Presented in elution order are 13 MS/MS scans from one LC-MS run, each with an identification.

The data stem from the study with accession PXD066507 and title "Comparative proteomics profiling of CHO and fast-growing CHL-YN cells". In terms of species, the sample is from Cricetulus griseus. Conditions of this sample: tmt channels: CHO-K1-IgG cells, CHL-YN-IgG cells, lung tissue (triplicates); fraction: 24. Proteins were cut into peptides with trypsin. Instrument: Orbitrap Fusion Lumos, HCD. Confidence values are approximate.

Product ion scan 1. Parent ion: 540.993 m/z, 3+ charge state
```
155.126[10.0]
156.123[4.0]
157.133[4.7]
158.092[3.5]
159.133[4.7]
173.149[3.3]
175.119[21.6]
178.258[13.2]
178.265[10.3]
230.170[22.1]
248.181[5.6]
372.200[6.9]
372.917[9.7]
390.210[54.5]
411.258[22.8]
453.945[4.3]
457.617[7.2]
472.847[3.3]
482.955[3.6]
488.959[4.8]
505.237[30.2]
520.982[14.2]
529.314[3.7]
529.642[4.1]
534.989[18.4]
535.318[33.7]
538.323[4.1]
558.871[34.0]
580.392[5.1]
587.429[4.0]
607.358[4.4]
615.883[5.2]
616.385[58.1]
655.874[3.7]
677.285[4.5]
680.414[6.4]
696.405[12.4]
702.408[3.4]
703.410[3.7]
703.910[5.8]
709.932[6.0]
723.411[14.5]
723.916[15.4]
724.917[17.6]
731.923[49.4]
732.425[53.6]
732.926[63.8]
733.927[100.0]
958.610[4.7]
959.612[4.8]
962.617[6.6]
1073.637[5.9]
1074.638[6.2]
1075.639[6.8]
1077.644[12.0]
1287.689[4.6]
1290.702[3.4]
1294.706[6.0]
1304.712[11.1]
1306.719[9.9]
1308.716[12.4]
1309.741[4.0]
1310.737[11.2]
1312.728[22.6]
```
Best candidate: [TMT6plex]-K[TMT6plex]K[TMT6plex]GDDQSR
ID confidence: 99%
Not ruled out: none
PTMs: a TMT 6/10/11-plex tag on the N-terminus, a TMT 6/10/11-plex tag on K1 and a TMT 6/10/11-plex tag on K2 | Molecular formula: C60[13C]12H124N17[15N]3O21 | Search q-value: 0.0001
Peak annotations: y1 (175.12), y3 (390.21), y4 (505.24), y6 (677.29), b1 (587.43), b2^2 (472.85), b4^2 (558.87), b5^2 (616.39), b6^2 (680.41), y1-NH3 (158.09), y3-H2O (372.20), precursor-H2O^3 (534.99), precursor-NH3^3 (535.32), tag ion (230.17)

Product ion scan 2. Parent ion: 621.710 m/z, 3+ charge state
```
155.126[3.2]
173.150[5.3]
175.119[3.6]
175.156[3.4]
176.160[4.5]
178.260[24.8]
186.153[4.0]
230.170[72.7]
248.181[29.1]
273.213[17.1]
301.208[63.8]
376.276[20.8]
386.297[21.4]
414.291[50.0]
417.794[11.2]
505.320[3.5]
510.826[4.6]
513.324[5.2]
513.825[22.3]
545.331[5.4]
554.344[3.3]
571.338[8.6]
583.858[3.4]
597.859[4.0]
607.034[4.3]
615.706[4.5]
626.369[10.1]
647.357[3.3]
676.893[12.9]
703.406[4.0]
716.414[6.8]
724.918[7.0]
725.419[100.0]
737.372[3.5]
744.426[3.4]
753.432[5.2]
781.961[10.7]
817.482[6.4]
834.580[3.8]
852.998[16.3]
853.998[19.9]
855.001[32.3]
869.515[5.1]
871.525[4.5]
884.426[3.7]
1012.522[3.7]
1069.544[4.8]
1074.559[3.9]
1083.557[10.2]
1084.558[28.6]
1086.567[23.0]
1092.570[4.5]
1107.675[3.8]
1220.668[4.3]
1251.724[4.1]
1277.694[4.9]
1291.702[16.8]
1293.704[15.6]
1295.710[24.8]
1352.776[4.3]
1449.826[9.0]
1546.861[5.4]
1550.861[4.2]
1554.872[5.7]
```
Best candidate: [TMT6plex]-AIPTGSSGETK[TMT6plex]K[TMT6plex]
ID confidence: 99%
Not ruled out: none
PTMs: a TMT 6/10/11-plex tag on the N-terminus, a TMT 6/10/11-plex tag on K11 and a TMT 6/10/11-plex tag on K12 | Molecular formula: C73[13C]12H146N17[15N]3O25 | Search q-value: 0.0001
Peak annotations: y1 (376.28), y3 (834.58), y3^2 (417.79), y5^2 (510.83), y6 (1107.68), y6^2 (554.34), y7^2 (597.86), y8 (1251.72), y8^2 (626.37), y9 (1352.78), y9^2 (676.89), y10 (1449.83), y10^2 (725.42), y11^2 (781.96), b1 (301.21), b2 (414.29), b11^2 (744.43), y10-H2O^2 (716.41), a1 (273.21), a2 (386.30), precursor-H2O^3 (615.71), tag ion (230.17)

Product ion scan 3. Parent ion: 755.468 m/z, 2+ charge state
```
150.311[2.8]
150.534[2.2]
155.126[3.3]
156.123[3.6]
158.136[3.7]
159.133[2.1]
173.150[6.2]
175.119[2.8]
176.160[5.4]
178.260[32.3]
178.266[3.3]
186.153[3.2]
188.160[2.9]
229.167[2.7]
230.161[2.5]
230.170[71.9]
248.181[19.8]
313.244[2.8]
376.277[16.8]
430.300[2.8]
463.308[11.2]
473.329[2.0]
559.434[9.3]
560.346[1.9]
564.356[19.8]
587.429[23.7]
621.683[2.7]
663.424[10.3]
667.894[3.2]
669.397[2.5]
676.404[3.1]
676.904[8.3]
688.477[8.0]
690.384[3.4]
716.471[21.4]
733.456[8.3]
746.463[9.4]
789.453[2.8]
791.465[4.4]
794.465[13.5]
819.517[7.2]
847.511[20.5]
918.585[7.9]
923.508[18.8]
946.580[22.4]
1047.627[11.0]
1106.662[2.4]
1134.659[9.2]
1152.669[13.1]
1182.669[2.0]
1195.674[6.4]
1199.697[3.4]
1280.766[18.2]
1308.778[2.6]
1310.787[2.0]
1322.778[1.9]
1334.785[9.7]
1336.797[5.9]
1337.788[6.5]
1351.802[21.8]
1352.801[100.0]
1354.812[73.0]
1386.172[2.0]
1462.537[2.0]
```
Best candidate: [TMT6plex]-K[TMT6plex]EMVTSK[TMT6plex]
ID confidence: 99%
Not ruled out: none
PTMs: a TMT 6/10/11-plex tag on the N-terminus, a TMT 6/10/11-plex tag on K1 and a TMT 6/10/11-plex tag on K7 | Molecular formula: C58[13C]12H123N12[15N]3O18S | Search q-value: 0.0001
Peak annotations: y1 (376.28), y2 (463.31), y3 (564.36), y4 (663.42), y5 (794.47), y6 (923.51), b1 (587.43), b2 (716.47), b3 (847.51), b4 (946.58), b5 (1047.63), b6 (1134.66), a1 (559.43), a2 (688.48), a3 (819.52), a4 (918.59), a6 (1106.66), precursor-H2O^2 (746.46), tag ion (230.17)

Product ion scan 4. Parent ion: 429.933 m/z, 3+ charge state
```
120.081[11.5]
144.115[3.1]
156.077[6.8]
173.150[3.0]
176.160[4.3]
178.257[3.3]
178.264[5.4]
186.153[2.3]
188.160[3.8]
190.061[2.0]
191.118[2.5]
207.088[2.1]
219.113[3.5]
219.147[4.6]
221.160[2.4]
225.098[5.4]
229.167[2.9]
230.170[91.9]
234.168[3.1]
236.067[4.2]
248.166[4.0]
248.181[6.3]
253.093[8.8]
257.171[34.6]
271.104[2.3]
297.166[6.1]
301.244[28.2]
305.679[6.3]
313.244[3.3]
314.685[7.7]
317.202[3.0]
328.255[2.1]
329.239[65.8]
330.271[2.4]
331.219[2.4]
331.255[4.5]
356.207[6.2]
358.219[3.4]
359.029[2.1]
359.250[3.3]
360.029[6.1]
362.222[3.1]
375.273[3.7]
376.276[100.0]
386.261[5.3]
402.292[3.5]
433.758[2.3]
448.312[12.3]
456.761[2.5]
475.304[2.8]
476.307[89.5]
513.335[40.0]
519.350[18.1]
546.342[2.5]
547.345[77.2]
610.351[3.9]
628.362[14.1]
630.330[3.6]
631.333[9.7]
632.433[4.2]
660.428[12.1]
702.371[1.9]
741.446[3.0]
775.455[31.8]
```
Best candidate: [TMT6plex]-VFALDHK[TMT6plex]
ID confidence: 99%
Not ruled out: none
PTMs: a TMT 6/10/11-plex tag on the N-terminus and a TMT 6/10/11-plex tag on K7 | Molecular formula: C55[13C]8H100N12[15N]2O14 | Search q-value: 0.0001
Peak annotations: y1 (376.28), y2 (513.34), y2^2 (257.17), y3 (628.36), y3^2 (314.69), y4 (741.45), b1 (329.24), b2 (476.31), b3 (547.35), b4 (660.43), b5 (775.46), b6^2 (456.76), y1-NH3 (359.25), y3-H2O (610.35), y3-H2O^2 (305.68), y4-H2O^2 (362.22), a1 (301.24), a2 (448.31), a3 (519.35), a4 (632.43), internal FA-CO (191.12), internal FA (219.11), internal DH-CO (225.10), internal DH (253.09), F immonium (120.08), tag ion (230.17)

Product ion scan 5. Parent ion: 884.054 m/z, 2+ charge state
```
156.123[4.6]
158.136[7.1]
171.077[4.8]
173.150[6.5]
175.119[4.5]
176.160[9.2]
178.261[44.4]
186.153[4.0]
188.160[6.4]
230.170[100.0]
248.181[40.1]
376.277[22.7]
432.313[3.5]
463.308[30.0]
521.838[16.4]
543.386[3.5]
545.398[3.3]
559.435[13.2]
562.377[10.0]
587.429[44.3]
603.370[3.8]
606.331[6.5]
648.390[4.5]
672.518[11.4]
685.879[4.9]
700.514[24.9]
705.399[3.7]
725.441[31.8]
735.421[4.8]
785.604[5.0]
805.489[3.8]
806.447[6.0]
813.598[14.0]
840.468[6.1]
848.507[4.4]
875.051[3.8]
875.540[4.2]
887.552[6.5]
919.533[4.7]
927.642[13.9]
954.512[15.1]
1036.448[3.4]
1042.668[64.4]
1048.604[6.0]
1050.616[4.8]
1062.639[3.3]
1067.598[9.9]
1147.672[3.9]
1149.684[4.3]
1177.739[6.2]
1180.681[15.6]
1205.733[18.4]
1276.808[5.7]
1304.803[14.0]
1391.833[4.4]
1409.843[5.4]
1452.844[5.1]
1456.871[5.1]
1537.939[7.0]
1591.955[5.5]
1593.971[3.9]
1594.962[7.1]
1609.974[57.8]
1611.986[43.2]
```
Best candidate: [TMT6plex]-K[TMT6plex]LINDYVSK[TMT6plex]
ID confidence: 99%
Not ruled out: none
PTMs: a TMT 6/10/11-plex tag on the N-terminus, a TMT 6/10/11-plex tag on K1 and a TMT 6/10/11-plex tag on K9 | Molecular formula: C73[13C]12H142N15[15N]3O21 | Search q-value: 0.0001
Peak annotations: y1 (376.28), y2 (463.31), y3 (562.38), y4 (725.44), y5 (840.47), y6 (954.51), y7 (1067.60), y8 (1180.68), b1 (587.43), b2 (700.51), b3 (813.60), b4 (927.64), b5 (1042.67), b5^2 (521.84), b6 (1205.73), b6^2 (603.37), b7 (1304.80), b8 (1391.83), a1 (559.44), a2 (672.52), a3 (785.60), a6 (1177.74), a7 (1276.81), precursor-H2O^2 (875.05), precursor-NH3^2 (875.54), tag ion (230.17)

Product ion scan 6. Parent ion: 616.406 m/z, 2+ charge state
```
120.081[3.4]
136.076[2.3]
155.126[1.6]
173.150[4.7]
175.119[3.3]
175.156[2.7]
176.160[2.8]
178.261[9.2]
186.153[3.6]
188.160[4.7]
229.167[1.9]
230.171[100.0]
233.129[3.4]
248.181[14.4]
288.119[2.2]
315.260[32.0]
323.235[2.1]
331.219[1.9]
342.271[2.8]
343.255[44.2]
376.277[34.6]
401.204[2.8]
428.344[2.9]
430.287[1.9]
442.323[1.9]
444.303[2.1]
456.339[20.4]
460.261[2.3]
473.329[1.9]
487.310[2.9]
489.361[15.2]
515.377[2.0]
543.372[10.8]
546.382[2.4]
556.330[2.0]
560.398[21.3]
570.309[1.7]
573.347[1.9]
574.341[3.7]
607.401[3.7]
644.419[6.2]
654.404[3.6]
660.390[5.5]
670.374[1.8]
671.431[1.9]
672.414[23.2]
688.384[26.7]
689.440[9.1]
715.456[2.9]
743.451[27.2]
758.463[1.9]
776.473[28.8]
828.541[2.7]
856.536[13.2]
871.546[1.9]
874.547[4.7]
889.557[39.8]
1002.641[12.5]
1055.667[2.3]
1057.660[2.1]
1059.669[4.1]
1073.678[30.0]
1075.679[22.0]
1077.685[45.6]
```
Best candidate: [TMT6plex]-ILSEALK[TMT6plex]
ID confidence: 99%
Not ruled out: none
PTMs: a TMT 6/10/11-plex tag on the N-terminus and a TMT 6/10/11-plex tag on K7 | Molecular formula: C51[13C]8H104N10[15N]2O15 | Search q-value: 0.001
Peak annotations: y1 (376.28), y2 (489.36), y3 (560.40), y4 (689.44), y5 (776.47), y6 (889.56), b1 (343.26), b2 (456.34), b3 (543.37), b4 (672.41), b5 (743.45), b6 (856.54), y4-H2O (671.43), y5-H2O (758.46), y6-H2O (871.55), b4-H2O (654.40), a1 (315.26), a2 (428.34), a3 (515.38), a4 (644.42), a5 (715.46), a6 (828.54), precursor-H2O^2 (607.40), internal SEA (288.12), internal LSEA (401.20), tag ion (230.17)

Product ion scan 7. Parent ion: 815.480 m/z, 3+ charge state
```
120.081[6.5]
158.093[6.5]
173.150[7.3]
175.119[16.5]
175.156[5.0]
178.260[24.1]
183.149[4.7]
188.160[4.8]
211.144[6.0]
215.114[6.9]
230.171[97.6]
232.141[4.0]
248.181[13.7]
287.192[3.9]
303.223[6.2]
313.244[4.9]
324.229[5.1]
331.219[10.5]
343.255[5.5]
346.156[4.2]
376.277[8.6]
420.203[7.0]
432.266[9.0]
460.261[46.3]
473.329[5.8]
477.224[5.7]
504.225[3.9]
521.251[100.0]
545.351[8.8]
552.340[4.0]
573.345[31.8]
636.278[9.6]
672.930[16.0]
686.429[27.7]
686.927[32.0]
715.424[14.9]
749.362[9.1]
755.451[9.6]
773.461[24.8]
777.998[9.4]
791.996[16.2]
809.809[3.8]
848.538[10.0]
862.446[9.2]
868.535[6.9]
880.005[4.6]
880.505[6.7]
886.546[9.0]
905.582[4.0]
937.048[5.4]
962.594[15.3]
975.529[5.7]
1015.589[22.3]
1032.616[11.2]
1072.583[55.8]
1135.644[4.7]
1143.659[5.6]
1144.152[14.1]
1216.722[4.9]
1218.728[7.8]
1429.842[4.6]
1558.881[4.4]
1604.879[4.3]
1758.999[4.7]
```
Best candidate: [TMT6plex]-TEILSLEK[TMT6plex]PLLLDTGMGR
ID confidence: 99%
Not ruled out: none
PTMs: a TMT 6/10/11-plex tag on the N-terminus and a TMT 6/10/11-plex tag on K8 | Molecular formula: C103[13C]8H192N24[15N]2O32S | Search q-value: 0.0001
Peak annotations: y1 (175.12), y2 (232.14), y4 (420.20), y5 (521.25), y6 (636.28), y7 (749.36), y8 (862.45), y9 (975.53), y10 (1072.58), y11 (1429.84), y11^2 (715.42), y12 (1558.88), y14 (1759.00), y14^2 (880.01), b1 (331.22), b2 (460.26), b3 (573.35), b4 (686.43), b5 (773.46), b6 (886.55), b7 (1015.59), b8^2 (686.93), b10^2 (792.00), b11^2 (848.54), b13^2 (962.59), y1-NH3 (158.09), y2-NH3 (215.11), y3-NH3 (346.16), y5-NH3 (504.23), b5-H2O (755.45), b6-H2O (868.54), b15-H2O^2 (1032.62), a1 (303.22), a2 (432.27), a3 (545.35), precursor-NH3^3 (809.81), internal PL-CO (183.15), internal PL (211.14), internal PLL (324.23), internal PLLLD (552.34), tag ion (230.17), y14^2 isotope (880.51)

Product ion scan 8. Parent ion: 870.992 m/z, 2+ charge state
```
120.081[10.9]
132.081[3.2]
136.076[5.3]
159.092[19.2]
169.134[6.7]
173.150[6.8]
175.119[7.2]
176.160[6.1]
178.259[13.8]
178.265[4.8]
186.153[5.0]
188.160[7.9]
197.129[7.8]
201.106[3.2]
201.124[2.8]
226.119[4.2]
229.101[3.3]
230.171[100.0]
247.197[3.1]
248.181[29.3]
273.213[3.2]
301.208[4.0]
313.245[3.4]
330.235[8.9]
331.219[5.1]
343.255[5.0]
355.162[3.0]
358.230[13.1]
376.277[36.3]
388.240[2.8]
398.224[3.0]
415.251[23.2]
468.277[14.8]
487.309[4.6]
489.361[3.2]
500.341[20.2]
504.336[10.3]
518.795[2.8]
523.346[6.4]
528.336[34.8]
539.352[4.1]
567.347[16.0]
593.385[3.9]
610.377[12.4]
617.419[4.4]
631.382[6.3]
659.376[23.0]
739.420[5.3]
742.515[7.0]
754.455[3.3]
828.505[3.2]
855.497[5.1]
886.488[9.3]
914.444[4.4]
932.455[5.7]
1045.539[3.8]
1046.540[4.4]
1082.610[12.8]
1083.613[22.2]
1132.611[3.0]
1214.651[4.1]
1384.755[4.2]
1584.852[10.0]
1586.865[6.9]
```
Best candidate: [TMT6plex]-QGLMPVFESFK[TMT6plex]
ID confidence: 99%
Not ruled out: none
PTMs: a TMT 6/10/11-plex tag on the N-terminus and a TMT 6/10/11-plex tag on K11 | Molecular formula: C76[13C]8H131N15[15N]2O20S | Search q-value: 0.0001
Peak annotations: y1 (376.28), y2 (523.35), y3 (610.38), y4 (739.42), y5 (886.49), y7 (1082.61), b1 (358.23), b2 (415.25), b3 (528.34), b4 (659.38), b6 (855.50), b2-NH3 (398.22), a1 (330.24), a3 (500.34), a4 (631.38), F immonium (120.08), tag ion (230.17)

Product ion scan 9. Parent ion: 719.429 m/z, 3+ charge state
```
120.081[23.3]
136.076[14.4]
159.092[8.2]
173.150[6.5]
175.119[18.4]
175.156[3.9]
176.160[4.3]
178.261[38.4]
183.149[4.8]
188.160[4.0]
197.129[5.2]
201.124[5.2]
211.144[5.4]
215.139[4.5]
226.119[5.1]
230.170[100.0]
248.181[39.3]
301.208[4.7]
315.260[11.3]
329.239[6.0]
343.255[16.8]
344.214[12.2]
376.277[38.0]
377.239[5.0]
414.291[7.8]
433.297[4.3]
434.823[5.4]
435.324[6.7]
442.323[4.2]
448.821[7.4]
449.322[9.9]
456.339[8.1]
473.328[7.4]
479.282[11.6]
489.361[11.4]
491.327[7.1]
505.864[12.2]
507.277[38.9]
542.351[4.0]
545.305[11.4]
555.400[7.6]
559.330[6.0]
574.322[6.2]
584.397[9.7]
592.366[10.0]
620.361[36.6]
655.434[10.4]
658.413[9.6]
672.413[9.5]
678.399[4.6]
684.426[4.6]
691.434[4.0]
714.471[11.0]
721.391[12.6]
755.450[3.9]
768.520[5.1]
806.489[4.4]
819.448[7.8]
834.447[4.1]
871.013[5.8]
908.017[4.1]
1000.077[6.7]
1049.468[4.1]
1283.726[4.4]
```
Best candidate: [TMT6plex]-ILQALLEK[TMT6plex]EDELQR
ID confidence: 90%
Not ruled out: none
PTMs: a TMT 6/10/11-plex tag on the N-terminus and a TMT 6/10/11-plex tag on K8 | Molecular formula: C90[13C]8H168N22[15N]2O29 | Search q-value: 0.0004
Peak annotations: y1 (175.12), y4 (545.31), b1 (343.26), b2 (456.34), b3 (584.40), b4 (655.43), b5 (768.52), b10^2 (806.49), b11^2 (871.01), a1 (315.26), tag ion (230.17)

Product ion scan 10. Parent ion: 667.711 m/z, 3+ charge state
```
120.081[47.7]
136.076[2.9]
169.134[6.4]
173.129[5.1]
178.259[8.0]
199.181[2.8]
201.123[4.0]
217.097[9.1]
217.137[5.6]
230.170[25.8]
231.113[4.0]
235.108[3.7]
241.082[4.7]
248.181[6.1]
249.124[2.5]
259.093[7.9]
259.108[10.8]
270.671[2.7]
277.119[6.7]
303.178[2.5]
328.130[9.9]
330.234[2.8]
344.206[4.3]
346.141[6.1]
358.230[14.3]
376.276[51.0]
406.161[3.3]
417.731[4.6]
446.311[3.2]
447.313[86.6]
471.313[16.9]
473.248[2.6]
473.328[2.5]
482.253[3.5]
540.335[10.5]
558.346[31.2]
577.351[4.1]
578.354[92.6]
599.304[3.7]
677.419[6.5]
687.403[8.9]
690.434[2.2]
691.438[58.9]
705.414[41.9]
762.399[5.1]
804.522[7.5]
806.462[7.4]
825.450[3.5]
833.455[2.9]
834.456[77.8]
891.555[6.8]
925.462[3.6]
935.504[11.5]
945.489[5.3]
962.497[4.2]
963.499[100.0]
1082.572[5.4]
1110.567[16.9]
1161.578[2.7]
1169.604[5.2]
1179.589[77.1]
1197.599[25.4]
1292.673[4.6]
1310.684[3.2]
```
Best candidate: [TMT6plex]-QLSFEEFSILMAK[TMT6plex]
ID confidence: 99%
Not ruled out: none
PTMs: a TMT 6/10/11-plex tag on the N-terminus and a TMT 6/10/11-plex tag on K13 | Molecular formula: C87[13C]8H151N17[15N]2O25S | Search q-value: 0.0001
Peak annotations: y1 (376.28), y2 (447.31), y3 (578.35), y4 (691.44), y5 (804.52), y6 (891.56), b1 (358.23), b2 (471.31), b3 (558.35), b4 (705.41), b5 (834.46), b6 (963.50), b7 (1110.57), b8 (1197.60), b9 (1310.68), b3-H2O (540.34), b4-H2O (687.40), b6-H2O (945.49), b8-H2O (1179.59), b9-H2O (1292.67), a1 (330.23), a4 (677.42), a5 (806.46), a6 (935.50), a7 (1082.57), a8 (1169.60), internal LS-CO (173.13), internal LS (201.12), internal SF-H2O (217.10), internal SF (235.11), internal EE-H2O (241.08), internal FE-CO (249.12), internal EE (259.09), internal FE-H2O (259.11), internal FE (277.12), internal FEE (406.16), F immonium (120.08), tag ion (230.17)

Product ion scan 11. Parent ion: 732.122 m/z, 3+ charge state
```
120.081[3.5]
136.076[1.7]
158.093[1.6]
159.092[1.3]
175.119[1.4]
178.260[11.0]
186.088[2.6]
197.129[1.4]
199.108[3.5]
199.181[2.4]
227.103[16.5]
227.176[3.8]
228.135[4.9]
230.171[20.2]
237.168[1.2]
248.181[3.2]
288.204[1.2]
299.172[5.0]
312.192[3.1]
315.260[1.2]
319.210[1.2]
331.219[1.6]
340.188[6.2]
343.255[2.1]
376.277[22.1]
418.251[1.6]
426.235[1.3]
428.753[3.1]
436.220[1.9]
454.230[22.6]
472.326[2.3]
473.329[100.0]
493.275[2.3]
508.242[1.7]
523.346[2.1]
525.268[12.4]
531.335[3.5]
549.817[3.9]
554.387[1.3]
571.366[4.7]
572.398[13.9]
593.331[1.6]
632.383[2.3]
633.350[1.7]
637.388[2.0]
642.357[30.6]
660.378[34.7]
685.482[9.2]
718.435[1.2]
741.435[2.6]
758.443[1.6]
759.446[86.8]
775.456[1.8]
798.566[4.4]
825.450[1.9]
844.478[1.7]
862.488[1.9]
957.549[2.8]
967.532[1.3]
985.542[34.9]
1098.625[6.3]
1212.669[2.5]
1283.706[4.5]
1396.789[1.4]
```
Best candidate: [TMT6plex]-TSLEVPEINALLLVPK[TMT6plex]
ID confidence: 99%
Not ruled out: none
PTMs: a TMT 6/10/11-plex tag on the N-terminus and a TMT 6/10/11-plex tag on K16 | Molecular formula: C96[13C]8H178N20[15N]2O28 | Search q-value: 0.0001
Peak annotations: y1 (376.28), y2 (473.33), y2^2 (237.17), y3 (572.40), y4 (685.48), y5 (798.57), b1 (331.22), b2 (418.25), b3 (531.34), b4 (660.38), b5 (759.45), b7 (985.54), b8 (1098.63), b9 (1212.67), b10 (1283.71), b11 (1396.79), y3-H2O (554.39), b5-H2O (741.44), b7-H2O (967.53), a4 (632.38), a7 (957.55), internal NA-CO (158.09), internal NA (186.09), internal VP (197.13), internal PE-CO (199.11), internal LL-CO (199.18), internal PE (227.10), internal LL (227.18), internal IN (228.14), internal INA (299.17), internal PEI (340.19), internal PEIN (454.23), internal PEINA (525.27), tag ion (230.17)

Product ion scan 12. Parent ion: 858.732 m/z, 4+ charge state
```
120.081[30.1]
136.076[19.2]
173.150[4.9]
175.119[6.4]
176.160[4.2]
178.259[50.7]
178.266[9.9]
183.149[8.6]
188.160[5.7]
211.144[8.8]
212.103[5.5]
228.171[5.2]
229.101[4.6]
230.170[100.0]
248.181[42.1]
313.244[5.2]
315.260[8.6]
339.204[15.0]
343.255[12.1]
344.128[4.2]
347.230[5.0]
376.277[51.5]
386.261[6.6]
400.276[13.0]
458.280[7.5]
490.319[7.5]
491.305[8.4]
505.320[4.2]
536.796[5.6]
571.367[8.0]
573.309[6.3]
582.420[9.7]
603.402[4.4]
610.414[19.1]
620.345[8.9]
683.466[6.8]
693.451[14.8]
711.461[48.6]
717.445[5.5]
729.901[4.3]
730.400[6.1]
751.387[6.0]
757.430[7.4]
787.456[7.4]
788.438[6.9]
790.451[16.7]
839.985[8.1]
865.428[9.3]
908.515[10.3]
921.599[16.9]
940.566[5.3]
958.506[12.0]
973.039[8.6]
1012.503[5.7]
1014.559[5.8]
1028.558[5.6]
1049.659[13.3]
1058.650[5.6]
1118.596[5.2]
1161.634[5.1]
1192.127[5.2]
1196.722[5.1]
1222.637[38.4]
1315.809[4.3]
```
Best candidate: [TMT6plex]-IGPITPLQFYQEHVK[TMT6plex]PLFNMEDK[TMT6plex]
ID confidence: 99%
Not ruled out: none
PTMs: a TMT 6/10/11-plex tag on the N-terminus, a TMT 6/10/11-plex tag on K15 and a TMT 6/10/11-plex tag on K23 | Molecular formula: C152[13C]12H254N33[15N]3O41S | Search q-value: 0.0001
Peak annotations: y1 (376.28), y2 (491.31), y3 (620.35), y4 (751.39), y5 (865.43), y6 (1012.50), y8 (1222.64), y9^2 (790.45), y10^2 (839.99), y11^2 (908.52), y12^2 (973.04), y14^2 (1118.60), y15^2 (1192.13), b1 (343.26), b2 (400.28), b4 (610.41), b5 (711.46), b7 (921.60), b8 (1049.66), b9 (1196.72), y13-NH3^2 (1028.56), b5-H2O (693.45), a1 (315.26), a4 (582.42), a5 (683.47), internal PI-CO (183.15), internal PI (211.14), internal PLQ (339.20), F immonium (120.08), Y immonium (136.08), tag ion (230.17)

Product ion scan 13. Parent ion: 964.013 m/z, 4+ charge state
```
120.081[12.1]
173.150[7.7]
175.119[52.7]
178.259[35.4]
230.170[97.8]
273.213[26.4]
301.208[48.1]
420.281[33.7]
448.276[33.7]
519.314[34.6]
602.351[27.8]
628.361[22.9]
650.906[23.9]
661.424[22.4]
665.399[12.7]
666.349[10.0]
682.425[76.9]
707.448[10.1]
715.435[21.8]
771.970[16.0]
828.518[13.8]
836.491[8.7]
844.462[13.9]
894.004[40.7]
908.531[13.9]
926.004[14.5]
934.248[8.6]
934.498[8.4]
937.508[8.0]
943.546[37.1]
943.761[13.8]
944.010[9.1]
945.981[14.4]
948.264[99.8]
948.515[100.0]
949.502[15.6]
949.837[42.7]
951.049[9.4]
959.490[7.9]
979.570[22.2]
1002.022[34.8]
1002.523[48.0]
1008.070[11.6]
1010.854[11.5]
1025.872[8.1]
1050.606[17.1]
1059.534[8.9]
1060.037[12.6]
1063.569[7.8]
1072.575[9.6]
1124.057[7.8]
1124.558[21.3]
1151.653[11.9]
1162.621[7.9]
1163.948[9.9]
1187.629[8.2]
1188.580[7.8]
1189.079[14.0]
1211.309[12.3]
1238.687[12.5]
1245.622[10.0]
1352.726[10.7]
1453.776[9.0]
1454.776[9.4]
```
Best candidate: [TMT6plex]-AFAM[Oxidation]IIDK[TMT6plex]LEEDINSSMTNSTAASRPPVTLR
ID confidence: 90%
Not ruled out: none
PTMs: a TMT 6/10/11-plex tag on the N-terminus, oxidation on M4 and a TMT 6/10/11-plex tag on K8 | Molecular formula: C160[13C]8H280N42[15N]2O54S2 | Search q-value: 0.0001
Peak annotations: y1 (175.12), y6 (682.43), y12^2 (628.36), y19^2 (1002.02), y20^2 (1059.53), y21^2 (1124.06), y22^2 (1188.58), y24^3 (949.50), b1 (301.21), b2 (448.28), b3 (519.31), b4 (666.35), b12^2 (926.00), y6-NH3 (665.40), y8-NH3 (908.53), y9-NH3 (979.57), y10-NH3 (1050.61), y11-NH3 (1151.65), y12-NH3 (1238.69), y13-NH3 (1352.73), y14-NH3 (1453.78), b4-CH4SO (602.35), b5-CH4SO (715.44), b6-CH4SO (828.52), b7-CH4SO (943.55), a1 (273.21), a2 (420.28), F immonium (120.08), tag ion (230.17), y24^3 isotope (949.84), y19^2 isotope (1002.52), y20^2 isotope (1060.04), y22^2 isotope (1189.08), y14-NH3 isotope (1454.78)